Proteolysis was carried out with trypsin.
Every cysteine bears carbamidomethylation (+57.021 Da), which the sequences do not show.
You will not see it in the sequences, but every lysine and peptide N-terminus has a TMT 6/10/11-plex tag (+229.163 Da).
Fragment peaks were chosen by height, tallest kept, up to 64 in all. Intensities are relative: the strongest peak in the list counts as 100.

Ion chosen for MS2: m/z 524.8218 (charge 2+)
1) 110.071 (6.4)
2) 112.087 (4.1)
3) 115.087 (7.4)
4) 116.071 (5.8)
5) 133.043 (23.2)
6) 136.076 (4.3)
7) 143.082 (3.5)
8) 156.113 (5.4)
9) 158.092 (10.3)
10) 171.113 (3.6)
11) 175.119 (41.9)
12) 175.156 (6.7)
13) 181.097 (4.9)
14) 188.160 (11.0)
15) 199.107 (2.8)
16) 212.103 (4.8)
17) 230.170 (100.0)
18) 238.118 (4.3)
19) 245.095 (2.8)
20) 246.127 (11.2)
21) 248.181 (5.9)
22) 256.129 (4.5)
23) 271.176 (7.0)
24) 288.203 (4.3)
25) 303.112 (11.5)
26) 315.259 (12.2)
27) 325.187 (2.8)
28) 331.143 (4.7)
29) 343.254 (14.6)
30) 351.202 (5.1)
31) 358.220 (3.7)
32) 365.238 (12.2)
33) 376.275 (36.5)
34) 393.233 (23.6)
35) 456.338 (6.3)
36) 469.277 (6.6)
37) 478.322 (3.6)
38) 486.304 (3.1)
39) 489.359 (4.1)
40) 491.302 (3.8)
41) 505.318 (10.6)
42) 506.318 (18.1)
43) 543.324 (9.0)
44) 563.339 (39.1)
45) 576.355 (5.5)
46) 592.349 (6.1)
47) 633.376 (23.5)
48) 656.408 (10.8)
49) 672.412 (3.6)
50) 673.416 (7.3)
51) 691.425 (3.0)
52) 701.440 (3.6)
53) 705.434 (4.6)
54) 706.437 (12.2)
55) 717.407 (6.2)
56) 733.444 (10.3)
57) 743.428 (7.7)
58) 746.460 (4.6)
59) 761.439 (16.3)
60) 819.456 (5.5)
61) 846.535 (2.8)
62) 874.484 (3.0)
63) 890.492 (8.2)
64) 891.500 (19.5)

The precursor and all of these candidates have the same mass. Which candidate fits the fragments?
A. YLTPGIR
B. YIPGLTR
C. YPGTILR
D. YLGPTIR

YLGPTIR (D).

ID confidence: 0.98
Annotated peaks: imm. R-NH3 at 112.087; imm. Y at 136.076; y1-NH3+ at 158.092; y1+ at 175.119; intact tag at 230.170; GPT-H2O internal at 238.118; GPT internal at 256.129; y2-NH3+ at 271.176; y2+ at 288.203; a1+ at 365.238; b1+ at 393.233; y4-NH3+ at 469.277; a2+ at 478.322; y4+ at 486.304; b2+ at 506.318; y5+ at 543.324; b3+ at 563.339; y6+ at 656.408; a5+ at 733.444; b5-H2O+ at 743.428; b5+ at 761.439